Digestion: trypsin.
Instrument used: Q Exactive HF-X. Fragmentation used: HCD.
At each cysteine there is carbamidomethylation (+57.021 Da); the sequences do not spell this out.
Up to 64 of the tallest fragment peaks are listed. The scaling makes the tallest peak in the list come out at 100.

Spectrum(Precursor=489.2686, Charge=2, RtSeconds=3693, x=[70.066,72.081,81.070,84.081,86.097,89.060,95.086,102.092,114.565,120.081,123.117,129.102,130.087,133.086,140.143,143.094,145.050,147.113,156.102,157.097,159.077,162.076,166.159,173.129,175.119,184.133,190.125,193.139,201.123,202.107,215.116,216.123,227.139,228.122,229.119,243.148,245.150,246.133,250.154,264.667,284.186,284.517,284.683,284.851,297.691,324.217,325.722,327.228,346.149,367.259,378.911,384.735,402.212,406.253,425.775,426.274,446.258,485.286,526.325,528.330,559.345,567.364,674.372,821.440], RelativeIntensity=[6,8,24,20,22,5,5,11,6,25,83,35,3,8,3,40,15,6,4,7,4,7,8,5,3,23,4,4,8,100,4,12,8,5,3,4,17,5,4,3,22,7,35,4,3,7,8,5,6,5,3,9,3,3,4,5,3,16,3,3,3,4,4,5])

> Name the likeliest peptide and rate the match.
GVFDIEAVK [99%]

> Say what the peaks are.
72.081 Imm-V, 84.081 Imm-K-NH3, 86.097 Imm-L/I, 120.081 Imm-F, 129.102 a2, 130.087 y1-NH3, 147.113 y1, 157.097 b2, 446.258 y4, 559.345 y5, 674.372 y6, 821.440 y7

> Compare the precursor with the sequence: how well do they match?
The m/z should be 489.2687 in theory, so the error is -0.3 ppm.

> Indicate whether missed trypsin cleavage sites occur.
No site was missed.

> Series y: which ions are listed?
y1, y4, y5, y6 and y7.